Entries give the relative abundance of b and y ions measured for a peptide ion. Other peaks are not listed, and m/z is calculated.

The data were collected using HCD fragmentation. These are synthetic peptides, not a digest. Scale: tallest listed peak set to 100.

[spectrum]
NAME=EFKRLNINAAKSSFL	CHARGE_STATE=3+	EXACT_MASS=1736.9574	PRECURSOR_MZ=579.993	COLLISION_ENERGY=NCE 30
• 132.102; 100 y1
• 277.118; 8 b2
• 279.170; 47 y2
• 394.724; 6 b6++
• 451.266; 11 b7++
• 508.288; 14 b8++
• 543.806; 8 b9++
• 561.314; 6 b4
• 579.325; 39 b10++
• 581.329; 33 y5
• 643.372; 17 b11++
• 652.366; 72 y6
• 667.383; 17 y12++
• 686.888; 17 b12++
• 723.404; 75 y7
• 730.404; 19 b13++
• 731.430; 58 y13++
• 788.441; 17 b6
• 803.939; 25 b14++
• 804.965; 19 y14++
• 837.446; 58 y8
• 901.525; 11 b7
• 950.531; 8 y9
• 1157.643; 14 b10

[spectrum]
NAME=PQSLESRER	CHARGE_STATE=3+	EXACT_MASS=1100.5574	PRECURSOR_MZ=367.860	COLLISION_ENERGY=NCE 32
• 175.119; 70 y1
• 226.119; 18 b2
• 230.635; 3 y3++
• 274.151; 71 y4++
• 304.162; 16 y2
• 313.151; 8 b3
• 338.672; 7 y5++
• 395.214; 16 y6++
• 438.730; 100 y7++
• 460.263; 3 y3
• 502.760; 67 y8++
• 547.295; 7 y4
• 642.309; 6 b6
• 676.337; 5 y5
• 789.421; 3 y6
• 876.453; 3 y7

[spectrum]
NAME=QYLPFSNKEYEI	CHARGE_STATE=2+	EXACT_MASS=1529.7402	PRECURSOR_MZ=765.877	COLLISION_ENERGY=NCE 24
• 132.102; 3 y1
• 261.145; 4 y2
• 292.129; 39 b2
• 405.213; 50 b3
• 424.208; 3 y3
• 563.774; 30 y9++
• 620.316; 9 y10++
• 635.809; 3 b10++
• 649.334; 2 b5
• 681.345; 2 y5
• 700.330; 10 b11++
• 795.388; 2 y6
• 882.420; 8 y7
• 1029.489; 5 y8
• 1107.547; 4 b9
• 1126.542; 100 y9
• 1239.626; 17 y10
• 1270.610; 7 b10
• 1399.653; 2 b11

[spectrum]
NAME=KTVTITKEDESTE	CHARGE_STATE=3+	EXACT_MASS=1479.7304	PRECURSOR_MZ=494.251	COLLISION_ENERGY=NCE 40
• 148.060; 100 y1
• 230.150; 16 b2
• 249.108; 21 y2
• 329.218; 7 b3
• 430.266; 9 b4
• 451.271; 1 b8++
• 508.785; 4 b9++
• 543.350; 10 b5
• 573.306; 3 b10++
• 644.398; 6 b6
• 772.493; 1 b7
• 901.535; 1 b8